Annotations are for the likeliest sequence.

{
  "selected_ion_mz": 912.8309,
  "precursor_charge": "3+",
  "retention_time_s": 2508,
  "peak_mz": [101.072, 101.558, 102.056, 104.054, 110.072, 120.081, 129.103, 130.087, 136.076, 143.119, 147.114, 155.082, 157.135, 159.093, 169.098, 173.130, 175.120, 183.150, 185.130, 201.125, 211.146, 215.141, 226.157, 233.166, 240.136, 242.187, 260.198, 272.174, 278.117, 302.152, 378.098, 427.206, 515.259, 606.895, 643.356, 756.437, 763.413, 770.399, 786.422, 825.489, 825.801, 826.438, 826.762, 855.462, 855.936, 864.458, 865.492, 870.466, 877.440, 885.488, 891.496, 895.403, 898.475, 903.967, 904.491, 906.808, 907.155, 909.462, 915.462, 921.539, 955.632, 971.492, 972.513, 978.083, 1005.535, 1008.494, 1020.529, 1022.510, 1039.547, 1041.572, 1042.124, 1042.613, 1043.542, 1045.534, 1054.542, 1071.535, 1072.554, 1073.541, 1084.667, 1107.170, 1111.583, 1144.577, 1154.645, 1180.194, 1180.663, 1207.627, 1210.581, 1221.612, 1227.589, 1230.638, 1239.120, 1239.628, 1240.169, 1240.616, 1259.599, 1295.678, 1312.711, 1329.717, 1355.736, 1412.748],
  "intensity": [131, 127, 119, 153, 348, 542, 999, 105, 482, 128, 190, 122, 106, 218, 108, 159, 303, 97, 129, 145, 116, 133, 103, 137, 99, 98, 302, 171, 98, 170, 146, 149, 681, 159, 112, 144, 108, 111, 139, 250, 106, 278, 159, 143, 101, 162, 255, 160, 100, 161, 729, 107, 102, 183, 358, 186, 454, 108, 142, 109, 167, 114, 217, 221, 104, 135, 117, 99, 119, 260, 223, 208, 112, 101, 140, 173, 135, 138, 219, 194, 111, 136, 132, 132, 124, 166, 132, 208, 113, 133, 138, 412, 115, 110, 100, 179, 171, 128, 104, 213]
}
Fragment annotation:
ion	m/z
immonium E	102.056
immonium M	104.054
immonium F	120.081
y1-H2O	129.103
y1-NH3	130.087
y1	147.114
y2-H2O	242.187
y2	260.198
b3	378.098
y10++	606.895
precursor-CH4SO+++	891.496
b7	895.403
precursor-H2O+++	906.808
precursor-NH3+++	907.155
y16++	921.539
y8	955.632
y17++	978.083
y18++	1042.124
b18-NH3++	1045.534
y9	1084.667
y20++	1180.194
b21-NH3++	1230.638
b21++	1239.120
b22++	1295.678
Putative peptide: M[+15.9949]DDFEKIINSLSDKEVILRVDLK (90%)
Chemical formula: C120H202N30O40S
Calculated mass: 2735.4415 Da
Precursor mass error: +10.7 ppm
Cleavages seen: 9 of 22
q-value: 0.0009
Protein's organism: Methanococcus maripaludis
Precursor neutral mass: 2735.471 Da
Stretches of unproven order: M1-D3, F4-E5, I8-D13, V16-D21

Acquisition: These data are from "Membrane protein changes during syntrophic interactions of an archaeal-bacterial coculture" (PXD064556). Species in the dataset: Nitratidesulfovibrio vulgaris str. Hildenborough and Methanococcus maripaludis S2. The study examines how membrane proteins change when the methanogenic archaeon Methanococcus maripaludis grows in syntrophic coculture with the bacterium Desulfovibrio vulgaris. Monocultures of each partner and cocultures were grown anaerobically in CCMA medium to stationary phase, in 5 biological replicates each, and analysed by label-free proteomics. Sample details: material: whole cells; medium: CCMA medium, anaerobic, 37 °C; time: stationary phase. Proteins were proteolysed with trypsin. Instrument: Orbitrap Exploris 480; fragmentation: HCD.